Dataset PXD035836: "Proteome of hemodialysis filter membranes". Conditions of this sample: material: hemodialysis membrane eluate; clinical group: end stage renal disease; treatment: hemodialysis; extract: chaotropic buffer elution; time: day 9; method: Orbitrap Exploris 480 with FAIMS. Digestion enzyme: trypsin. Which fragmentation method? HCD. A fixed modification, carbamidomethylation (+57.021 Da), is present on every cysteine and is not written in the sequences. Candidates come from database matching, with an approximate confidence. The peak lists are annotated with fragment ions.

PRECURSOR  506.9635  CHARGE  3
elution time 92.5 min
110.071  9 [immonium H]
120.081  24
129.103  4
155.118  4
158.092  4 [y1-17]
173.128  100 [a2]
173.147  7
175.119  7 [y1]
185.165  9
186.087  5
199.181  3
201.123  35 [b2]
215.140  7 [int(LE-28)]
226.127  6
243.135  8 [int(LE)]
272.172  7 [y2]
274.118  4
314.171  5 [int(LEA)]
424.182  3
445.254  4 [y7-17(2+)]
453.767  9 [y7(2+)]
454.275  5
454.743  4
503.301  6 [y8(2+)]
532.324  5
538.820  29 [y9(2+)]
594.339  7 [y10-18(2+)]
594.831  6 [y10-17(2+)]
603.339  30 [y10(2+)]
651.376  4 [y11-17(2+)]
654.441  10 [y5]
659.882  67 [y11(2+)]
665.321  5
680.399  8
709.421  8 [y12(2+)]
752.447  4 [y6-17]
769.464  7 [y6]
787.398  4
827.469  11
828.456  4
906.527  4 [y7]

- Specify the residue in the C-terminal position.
  R (arginine).

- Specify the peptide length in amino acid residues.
  It contains 13 residues.

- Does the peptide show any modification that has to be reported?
  None.

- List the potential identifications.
  TVLEAVHDLLRPR
Confidence: 0.99
Other possibilities: none in contention

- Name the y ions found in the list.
  y1, y2, y5, y6, y7, y8, y9, y10, y11 and y12.